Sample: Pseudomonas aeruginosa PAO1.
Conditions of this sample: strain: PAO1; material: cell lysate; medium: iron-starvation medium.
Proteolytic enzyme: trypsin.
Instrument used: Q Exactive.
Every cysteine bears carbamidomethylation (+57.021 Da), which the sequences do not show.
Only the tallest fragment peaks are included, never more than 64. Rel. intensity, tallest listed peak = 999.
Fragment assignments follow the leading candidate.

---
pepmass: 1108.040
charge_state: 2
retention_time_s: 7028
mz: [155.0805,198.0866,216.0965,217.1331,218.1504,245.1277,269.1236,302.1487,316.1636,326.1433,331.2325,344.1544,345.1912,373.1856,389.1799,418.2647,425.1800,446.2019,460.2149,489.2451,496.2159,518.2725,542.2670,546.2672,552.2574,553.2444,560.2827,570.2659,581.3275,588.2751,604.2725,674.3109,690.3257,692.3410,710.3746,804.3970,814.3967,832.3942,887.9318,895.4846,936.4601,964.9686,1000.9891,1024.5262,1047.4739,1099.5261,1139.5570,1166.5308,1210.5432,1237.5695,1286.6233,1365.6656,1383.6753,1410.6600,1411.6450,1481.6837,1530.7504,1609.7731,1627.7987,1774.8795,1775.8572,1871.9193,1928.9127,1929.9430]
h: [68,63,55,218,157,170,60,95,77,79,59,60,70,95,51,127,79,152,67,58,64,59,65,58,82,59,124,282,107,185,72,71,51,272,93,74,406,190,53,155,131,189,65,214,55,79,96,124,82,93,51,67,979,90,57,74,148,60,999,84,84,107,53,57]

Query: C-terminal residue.
That is lysine (K).

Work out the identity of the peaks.
* 1627.7987 = y14+
* 1383.6753 = y12+
* 814.3967 = y14++
* 570.2659 = b7-H2O+
* 692.3410 = y12++
* 217.1331 = internal PF-CO
* 1024.5262 = y9+
* 832.3942 = b9+
* 964.9686 = y17++
* 588.2751 = b7+
* 245.1277 = internal PF
* 218.1504 = y2+
* 895.4846 = y8+
* 1530.7504 = y13+
* 936.4601 = y16++
* 418.2647 = y4+
* 560.2827 = a7+
* 1871.9193 = y16+
* 581.3275 = y5+
* 1139.5570 = y10+
* 302.1487 = internal GPF
* 373.1856 = internal AGPF
* 710.3746 = y6+
* 1774.8795 = y15+
* 326.1433 = b5-H2O+
* 1099.5261 = precursor-NH3++
* 804.3970 = a9+
* 604.2725 = internal PFPFD
* 674.3109 = internal PFDEGK
* 155.0805 = internal GP
* 1365.6656 = y12-H2O+
* 198.0866 = b3-H2O+
* 1609.7731 = y14-H2O+
* 269.1236 = b4-H2O+
* 344.1544 = b5+
* 331.2325 = y3+
* 489.2451 = internal PFPF
* 216.0965 = b3+
* 1928.9127 = y17+
* 887.9318 = y15++
* 1286.6233 = y11+

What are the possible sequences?
* AGSAGPFPFPFDEGKEYSIAK (99%)

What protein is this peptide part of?
PvdO (pvdO, Q9I185), residues 161 to 181.

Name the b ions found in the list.
b3, b5, b7 and b9.

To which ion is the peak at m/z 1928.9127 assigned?
It is y17+ at m/z 1928.9127: the last 17 residues (GPFPFPFDEGKEYSIAK), charge 1+.

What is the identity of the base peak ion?
The ion observed at m/z 1627.7987 is y14+. It represents the last 14 residues (PFPFDEGKEYSIAK), charge 1+.